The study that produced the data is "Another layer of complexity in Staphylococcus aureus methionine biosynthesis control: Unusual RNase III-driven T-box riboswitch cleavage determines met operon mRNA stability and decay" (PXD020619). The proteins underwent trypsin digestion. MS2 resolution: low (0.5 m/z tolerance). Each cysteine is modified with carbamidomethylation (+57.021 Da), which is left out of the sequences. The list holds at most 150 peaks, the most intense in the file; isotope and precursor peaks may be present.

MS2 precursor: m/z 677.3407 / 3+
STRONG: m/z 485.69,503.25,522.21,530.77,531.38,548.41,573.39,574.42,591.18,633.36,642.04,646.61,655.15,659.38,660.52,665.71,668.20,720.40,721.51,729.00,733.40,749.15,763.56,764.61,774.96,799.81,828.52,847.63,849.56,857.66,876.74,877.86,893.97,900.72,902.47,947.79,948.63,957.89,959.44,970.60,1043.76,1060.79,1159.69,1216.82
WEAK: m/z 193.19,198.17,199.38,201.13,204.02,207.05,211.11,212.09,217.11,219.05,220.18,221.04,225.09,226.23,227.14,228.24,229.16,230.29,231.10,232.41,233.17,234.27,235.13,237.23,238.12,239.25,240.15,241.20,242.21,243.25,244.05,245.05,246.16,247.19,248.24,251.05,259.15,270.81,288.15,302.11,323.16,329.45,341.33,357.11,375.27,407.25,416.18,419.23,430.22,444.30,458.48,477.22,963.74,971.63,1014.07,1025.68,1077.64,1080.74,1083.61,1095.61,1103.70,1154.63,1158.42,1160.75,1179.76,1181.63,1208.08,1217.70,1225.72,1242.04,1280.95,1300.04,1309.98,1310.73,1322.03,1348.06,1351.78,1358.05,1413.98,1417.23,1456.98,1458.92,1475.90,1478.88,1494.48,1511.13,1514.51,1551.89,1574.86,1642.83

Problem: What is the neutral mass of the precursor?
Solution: The value is 2029.000 Da, the product of (m/z − 1.00728) and 3.

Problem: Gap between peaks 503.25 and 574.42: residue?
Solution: The gap equals 71.17 and corresponds to alanine (A), which has a residue mass of 71.04.

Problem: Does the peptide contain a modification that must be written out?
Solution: No, nothing to report.

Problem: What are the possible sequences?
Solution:
  IIAEHDYQPNQFAQSLR	0.99

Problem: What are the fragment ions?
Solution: 530.77 (y9++) | 970.60 (b8) | 655.15 (b11++) | 902.47 (y15++) | 721.51 (y6) | 574.42 (y5) | 849.56 (y7) | 729.00 (b12++) | 503.25 (y4) | 646.61 (b11-H2O++) | 764.61 (b13++) | 959.44 (y16++) | 1060.79 (y9) | 828.52 (b14++) | 485.69 (b8++) | 591.18 (b10++) | 375.27 (y3) | 971.63 (b8 M+1) | 1181.63 (b10)

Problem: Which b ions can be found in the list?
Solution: b8, b10, b11, b12, b13 and b14.

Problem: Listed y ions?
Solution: y3, y4, y5, y6, y7, y9, y15 and y16.

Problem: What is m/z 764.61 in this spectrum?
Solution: The identity of the m/z 764.61 peak is b13++: the first 13 residues (IIAEHDYQPNQFA), charge 2+.